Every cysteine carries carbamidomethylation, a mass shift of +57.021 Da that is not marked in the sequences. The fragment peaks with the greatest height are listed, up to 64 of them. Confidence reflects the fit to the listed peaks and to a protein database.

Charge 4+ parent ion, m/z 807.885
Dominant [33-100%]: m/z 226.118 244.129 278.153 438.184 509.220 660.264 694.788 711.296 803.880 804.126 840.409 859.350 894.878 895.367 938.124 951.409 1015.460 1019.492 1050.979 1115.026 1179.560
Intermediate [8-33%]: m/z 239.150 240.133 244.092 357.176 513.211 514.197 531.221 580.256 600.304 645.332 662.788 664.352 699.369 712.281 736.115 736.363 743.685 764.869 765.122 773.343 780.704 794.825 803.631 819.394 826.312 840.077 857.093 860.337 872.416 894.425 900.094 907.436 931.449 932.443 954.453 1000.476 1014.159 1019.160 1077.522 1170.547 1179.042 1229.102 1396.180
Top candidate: (+42.01)-MDKNELVQKAKLAEQAERYDDMAACMK
Posterior probability: 0.99
Chemical formula: C134H222N38O46S4; Monoisotopic mass: 3227.5083 Da; Share of listed intensity explained: 71%; Backbone bonds with an ion: 19 of 26; Source protein: 14-3-3 protein zeta/delta (YWHAZ, P63104); Protein's organism: Homo sapiens; Stretches of unproven order: D2-K3, Q15-D20, M26-K27
Assignments:
278.153 → y2
438.184 → y3
509.220 → y4
580.256 → y5
711.296 → y6
826.312 → y7
794.825 → y13^2
859.350 → y14^2
894.878 → y15^2
951.409 → y16^2
1015.460 → y17^2
1050.979 → y18^2
1115.026 → y19^2
743.685 → y19^3
1179.042 → y20^2
819.394 → y21^3
857.093 → y22^3
900.094 → y23^3
938.124 → y24^3
1019.160 → y26^3
531.221 → b4
660.264 → b5
773.343 → b6
872.416 → b7
1000.476 → b8
600.304 → b10^2
664.352 → b11^2
840.077 → b21^3
907.436 → b23^3
1396.180 → b24^2
1170.547 → y20-NH3^2
513.211 → b4-H2O
514.197 → b4-NH3
803.631 → p-NH3^4
244.092 → NE internal
244.129 → DK internal
357.176 → NEL internal
803.880 → p-NH3^4 13C
804.126 → p-NH3^4 13C2
840.409 → b21^3 13C
1019.492 → y26^3 13C

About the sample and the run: The sample material stems from Homo sapiens. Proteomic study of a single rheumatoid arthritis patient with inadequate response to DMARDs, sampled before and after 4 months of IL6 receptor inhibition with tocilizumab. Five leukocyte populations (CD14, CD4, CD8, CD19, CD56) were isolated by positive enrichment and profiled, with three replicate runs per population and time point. Conditions of this sample: clinical group: rheumatoid arthritis; material: CD14+ monocytes; method: LC-MS/MS Q Exactive. Enzyme: trypsin. Fragmentation was done with HCD.